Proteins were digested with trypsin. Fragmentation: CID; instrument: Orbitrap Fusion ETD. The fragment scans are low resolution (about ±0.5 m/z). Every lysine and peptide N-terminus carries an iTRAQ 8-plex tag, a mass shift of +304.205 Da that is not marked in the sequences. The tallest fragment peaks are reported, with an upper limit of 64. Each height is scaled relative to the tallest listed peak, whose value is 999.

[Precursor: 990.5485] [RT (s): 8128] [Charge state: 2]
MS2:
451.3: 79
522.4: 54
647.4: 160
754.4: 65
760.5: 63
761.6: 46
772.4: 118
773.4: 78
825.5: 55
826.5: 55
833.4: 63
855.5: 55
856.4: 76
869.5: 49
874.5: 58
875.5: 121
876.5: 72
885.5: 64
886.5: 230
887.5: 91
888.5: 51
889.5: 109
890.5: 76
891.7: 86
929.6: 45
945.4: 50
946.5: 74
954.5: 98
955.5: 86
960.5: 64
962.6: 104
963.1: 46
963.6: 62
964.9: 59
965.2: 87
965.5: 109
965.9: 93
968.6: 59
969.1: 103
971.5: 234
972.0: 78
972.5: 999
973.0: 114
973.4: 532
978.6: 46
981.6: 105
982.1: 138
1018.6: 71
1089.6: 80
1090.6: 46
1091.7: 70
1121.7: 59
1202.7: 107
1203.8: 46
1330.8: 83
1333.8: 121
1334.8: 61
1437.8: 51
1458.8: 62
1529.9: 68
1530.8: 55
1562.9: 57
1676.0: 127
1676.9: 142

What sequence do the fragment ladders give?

For precursor m/z 990.5485 and charge 2+: neutral mass 1979.082 Da.

Start at 19.018 (water plus a proton) and follow the y series from the C-terminus:
y1 451.3: +432.3 = K(+304.21)
y2 522.4: +71.1 = A
y 891.7: +369.3 = an open gap
y 962.6: +70.9 = A
y 1091.7: +129.1 = E
y 1333.8: +242.1 = a gap that may be E + L/I, or N + Q (this step gives no order)
y 1562.9: +229.1 = a gap that may be D + N, or Q + T (this step gives no order)
What remains between the final y ion and the whole peptide (MH+)? 417.2 = L/I with the terminal +304.21

Reading the b ions from the N-terminus, with a proton (1.007) as the start:
b 647.4: +646.4 = a gap that may be R + W, after taking off the terminal +304.21 (this step gives no order)
b 889.5: +242.1 = a gap that may be E + L/I, or N + Q (this step gives no order)
b 1018.6: +129.1 = E
b 1089.6: +71.0 = A
b 1202.7: +113.1 = L/I
b 1330.8: +128.1 = Q
b 1458.8: +128.0 = Q
b 1529.9: +71.1 = A
Final b -> MH+ less water: 432.2 = K(+304.21)

So far the sequence reads L[229.1 Da][242.1 Da]EALQQAK, with masses in place of the unread parts. Each L may be isoleucine.

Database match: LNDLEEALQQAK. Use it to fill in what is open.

- ND: calculated 229.070, observed 229.1
- LE: calculated 242.127, observed 242.1
Total: 1979.115 Da calculated, 1979.082 Da from the precursor.

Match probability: 0.90
Fragment assignments:
- 451.3: y1 +K
- 522.4: y2 +A
- 891.7: y5 +LQQ
- 962.6: y6 +A
- 1091.7: y7 +E
- 1333.8: y9 +LE
- 1562.9: y11 +ND
- 647.4: b3 +LND
- 889.5: b5 +LE
- 1018.6: b6 +E
- 1089.6: b7 +A
- 1202.7: b8 +L
- 1330.8: b9 +Q
- 1458.8: b10 +Q
- 1529.9: b11 +A
- 874.5: y5-NH3
- 981.6: parent-H2O²⁺
- 890.5: b5 13C
- 1090.6: b7 13C
- 1334.8: y9 13C
- 1530.8: b11 13C